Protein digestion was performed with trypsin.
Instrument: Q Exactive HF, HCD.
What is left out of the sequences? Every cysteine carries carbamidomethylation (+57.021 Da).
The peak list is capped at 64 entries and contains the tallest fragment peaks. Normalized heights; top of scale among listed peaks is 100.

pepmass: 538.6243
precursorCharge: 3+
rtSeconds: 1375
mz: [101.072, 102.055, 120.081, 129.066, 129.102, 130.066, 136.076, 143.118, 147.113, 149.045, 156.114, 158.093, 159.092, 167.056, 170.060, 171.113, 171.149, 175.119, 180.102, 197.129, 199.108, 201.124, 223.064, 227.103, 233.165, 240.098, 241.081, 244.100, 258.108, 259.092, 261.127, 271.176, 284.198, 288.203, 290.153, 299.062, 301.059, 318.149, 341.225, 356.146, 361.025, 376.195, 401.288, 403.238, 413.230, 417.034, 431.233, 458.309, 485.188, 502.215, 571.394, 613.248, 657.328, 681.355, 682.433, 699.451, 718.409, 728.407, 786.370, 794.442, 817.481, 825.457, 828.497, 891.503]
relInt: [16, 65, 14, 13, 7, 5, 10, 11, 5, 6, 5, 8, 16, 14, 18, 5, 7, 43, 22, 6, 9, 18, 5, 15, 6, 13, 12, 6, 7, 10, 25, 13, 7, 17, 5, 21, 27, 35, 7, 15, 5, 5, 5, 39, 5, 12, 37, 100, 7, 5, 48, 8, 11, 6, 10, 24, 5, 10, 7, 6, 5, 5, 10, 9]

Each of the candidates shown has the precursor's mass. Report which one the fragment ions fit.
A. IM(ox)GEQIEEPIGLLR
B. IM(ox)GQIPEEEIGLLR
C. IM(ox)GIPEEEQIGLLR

(C)
b and y ions that find a matching peak: 7 for A, 7 for B and 12 for C.

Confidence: very strong
Annotated peaks:
y4	458.309
imm(E)	102.055
y5	571.394
y1	175.119
a4	403.238
b4	431.233
b3	318.149
b2	261.127
y6	699.451
y2	288.203
imm(Q)	101.072
internal PE	227.103
internal PEE	356.146
internal EQ-H2O	240.098
y2-NH3	271.176
internal EE-H2O	241.081
b6	657.328
internal GI-CO	143.118
internal EE	259.092
y7	828.497
internal PE-CO	199.108
internal PEEEQ	613.248
y1-NH3	158.093
b7	786.370
internal EQ	258.108
internal IGL	284.198
internal PEEE	485.188
b2-CH4SO	197.129
a3	290.153
internal GI	171.113
y3	401.288